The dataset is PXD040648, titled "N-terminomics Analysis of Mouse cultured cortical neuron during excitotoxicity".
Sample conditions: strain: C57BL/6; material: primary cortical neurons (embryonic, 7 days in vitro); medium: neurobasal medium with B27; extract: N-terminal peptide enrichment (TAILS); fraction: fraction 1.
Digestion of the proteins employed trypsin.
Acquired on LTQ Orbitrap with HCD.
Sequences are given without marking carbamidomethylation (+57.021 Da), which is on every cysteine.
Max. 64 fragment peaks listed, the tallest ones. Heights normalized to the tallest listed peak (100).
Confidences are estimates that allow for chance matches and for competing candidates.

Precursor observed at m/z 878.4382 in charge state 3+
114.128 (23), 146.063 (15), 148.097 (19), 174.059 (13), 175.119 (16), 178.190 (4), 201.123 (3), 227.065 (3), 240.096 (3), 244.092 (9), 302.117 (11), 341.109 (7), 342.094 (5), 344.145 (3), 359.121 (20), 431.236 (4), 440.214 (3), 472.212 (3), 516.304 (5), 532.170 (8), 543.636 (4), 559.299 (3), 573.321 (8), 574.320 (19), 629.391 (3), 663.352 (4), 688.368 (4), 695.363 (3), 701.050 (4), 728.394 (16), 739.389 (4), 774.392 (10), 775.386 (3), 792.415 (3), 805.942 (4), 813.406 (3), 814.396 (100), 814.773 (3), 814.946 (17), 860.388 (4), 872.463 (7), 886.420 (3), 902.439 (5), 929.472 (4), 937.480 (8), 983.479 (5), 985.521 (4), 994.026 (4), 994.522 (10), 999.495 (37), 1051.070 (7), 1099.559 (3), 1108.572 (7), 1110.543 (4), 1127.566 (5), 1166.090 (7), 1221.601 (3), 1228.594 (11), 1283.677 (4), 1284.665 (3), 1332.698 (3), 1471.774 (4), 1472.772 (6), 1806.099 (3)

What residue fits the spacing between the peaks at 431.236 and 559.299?
Taking the difference yields 128.063, in agreement with glutamine (Q), residue mass 128.059.

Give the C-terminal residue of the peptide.
Arginine, i.e. R.

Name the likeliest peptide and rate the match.
  [Dimethyl]-M[Oxidation]QDDLLMDK[Dimethyl]SK[Dimethyl]TQPQSQQQQR | highly likely, 90%

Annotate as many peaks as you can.
175.12 -> y1, 344.15 -> int(DDL), 359.12 -> int(QDD), 431.24 -> y3, 559.30 -> y4, 774.39 -> y6, 805.94 -> y13-NH3^2, 902.44 -> y7, 937.48 -> y15^2, 985.52 -> y16-NH3^2, 994.03 -> y16^2, 999.50 -> y8, 1099.56 -> y18-NH3^2, 1110.54 -> y9-NH3, 1127.57 -> y9, 1166.09 -> b19^2, 1221.60 -> b20-NH3^2, 1228.59 -> y10, 1471.77 -> y12, 1472.77 -> y12 13C

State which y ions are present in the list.
y1, y3, y4, y6, y7, y8, y9, y10, y12, y15 and y16.

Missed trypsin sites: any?
Missed cleavages: none.

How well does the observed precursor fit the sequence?
Compared with the calculated m/z (878.4389), the error amounts to -0.8 ppm.